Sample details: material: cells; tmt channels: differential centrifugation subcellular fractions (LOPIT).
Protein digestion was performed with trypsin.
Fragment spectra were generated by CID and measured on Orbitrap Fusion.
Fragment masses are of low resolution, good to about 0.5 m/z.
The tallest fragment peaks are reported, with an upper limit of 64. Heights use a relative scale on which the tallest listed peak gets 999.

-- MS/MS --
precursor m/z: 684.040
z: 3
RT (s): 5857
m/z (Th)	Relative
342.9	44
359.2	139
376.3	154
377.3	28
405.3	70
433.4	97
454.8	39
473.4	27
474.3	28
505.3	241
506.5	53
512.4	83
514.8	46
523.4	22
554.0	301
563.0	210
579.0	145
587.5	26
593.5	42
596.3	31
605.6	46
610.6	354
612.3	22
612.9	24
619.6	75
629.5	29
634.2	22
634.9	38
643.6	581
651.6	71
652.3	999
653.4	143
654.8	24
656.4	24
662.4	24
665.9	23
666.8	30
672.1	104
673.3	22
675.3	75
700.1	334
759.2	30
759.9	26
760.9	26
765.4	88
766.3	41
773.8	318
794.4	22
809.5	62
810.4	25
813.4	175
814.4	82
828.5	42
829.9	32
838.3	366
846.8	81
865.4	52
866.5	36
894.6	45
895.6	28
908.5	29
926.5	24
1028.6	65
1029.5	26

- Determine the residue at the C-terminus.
  Arginine (R).

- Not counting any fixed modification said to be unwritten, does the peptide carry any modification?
  Yes. Reportable: a TMT 6/10/11-plex tag on the N-terminus.

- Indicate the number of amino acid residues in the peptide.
  The peptide has 16 residues.

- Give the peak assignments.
  y4 = 474.3 | y7 +EPL = 813.4 | y8 +I = 926.5 | b5 = 809.5 | b7²⁺ +VD = 512.4 | y9-H2O²⁺ = 505.3 | b8-H2O²⁺ = 554.0 | b9-H2O²⁺ = 610.6 | y3 or b1 = 359.2 | b8²⁺ or y10-H2O²⁺ = 563.0 | y15²⁺ or b13²⁺ = 846.8 | b5+i = 810.4 | y7+i = 814.4

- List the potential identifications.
  [TMT6plex]-EHTLVVDTIEPLDPSR
Assignment confidence: 99%

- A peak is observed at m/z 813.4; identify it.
  The ion observed at m/z 813.4 is y7. It represents the last 7 residues (EPLDPSR), charge 1+.

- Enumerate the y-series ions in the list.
  y4, y7 and y8.

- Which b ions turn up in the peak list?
  b5 and b7.

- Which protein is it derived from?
  Prefoldin subunit 2 (PAPYR_923, A0ABQ8UT66), residues 33 to 48.